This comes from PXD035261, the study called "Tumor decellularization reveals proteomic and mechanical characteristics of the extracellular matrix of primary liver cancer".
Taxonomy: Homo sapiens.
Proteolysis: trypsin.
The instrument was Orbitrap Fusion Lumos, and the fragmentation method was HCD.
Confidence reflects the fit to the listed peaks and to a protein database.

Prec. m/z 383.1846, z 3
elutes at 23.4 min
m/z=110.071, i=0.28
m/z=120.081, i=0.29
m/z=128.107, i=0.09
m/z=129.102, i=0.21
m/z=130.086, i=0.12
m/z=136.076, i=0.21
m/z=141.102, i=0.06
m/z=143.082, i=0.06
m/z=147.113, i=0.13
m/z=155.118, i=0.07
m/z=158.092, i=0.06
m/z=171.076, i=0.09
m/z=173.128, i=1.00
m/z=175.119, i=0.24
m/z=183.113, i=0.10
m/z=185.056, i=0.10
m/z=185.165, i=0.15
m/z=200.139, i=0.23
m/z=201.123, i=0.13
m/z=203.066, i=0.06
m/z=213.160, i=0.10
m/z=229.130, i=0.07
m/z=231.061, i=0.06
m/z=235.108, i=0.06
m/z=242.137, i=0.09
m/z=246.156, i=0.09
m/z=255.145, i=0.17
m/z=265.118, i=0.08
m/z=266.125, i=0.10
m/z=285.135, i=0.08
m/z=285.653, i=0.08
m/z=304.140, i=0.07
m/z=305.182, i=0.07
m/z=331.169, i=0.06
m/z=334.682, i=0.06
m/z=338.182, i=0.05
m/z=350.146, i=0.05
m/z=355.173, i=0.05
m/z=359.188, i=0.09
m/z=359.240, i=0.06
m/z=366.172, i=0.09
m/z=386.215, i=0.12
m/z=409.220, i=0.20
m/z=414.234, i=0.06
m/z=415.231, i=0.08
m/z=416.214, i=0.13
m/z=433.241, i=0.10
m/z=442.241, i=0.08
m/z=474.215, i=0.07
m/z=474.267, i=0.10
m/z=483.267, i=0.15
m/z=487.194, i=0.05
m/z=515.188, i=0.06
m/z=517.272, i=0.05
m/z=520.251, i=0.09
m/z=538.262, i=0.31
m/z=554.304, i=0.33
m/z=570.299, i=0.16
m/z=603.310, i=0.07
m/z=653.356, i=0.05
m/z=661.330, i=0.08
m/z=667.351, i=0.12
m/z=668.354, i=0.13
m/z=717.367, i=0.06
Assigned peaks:
173.128 → a2
120.081 → F immonium
110.071 → H immonium
129.102 → y1-H2O
570.299 → y5
147.113 → y1
201.123 → b2
416.214 → y4-NH3
130.086 → y1-NH3
183.113 → b2-H2O
433.241 → y4
359.188 → y6²⁺
415.231 → y4-H2O
285.653 → y5²⁺
305.182 → y3
474.215 → y8²⁺
515.188 → internal DDFH
717.367 → y6
Interpretation: SIDDFHQGTK, 99%
Mods: none
Elemental formula: C49H74N14O18
Theoretical neutral mass: 1146.5306 Da
Mass error: +1.2 ppm
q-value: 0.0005
Organism: Homo sapiens
Observed mass: 1146.532 Da
Order taken from the database: S1-I2, G8-T9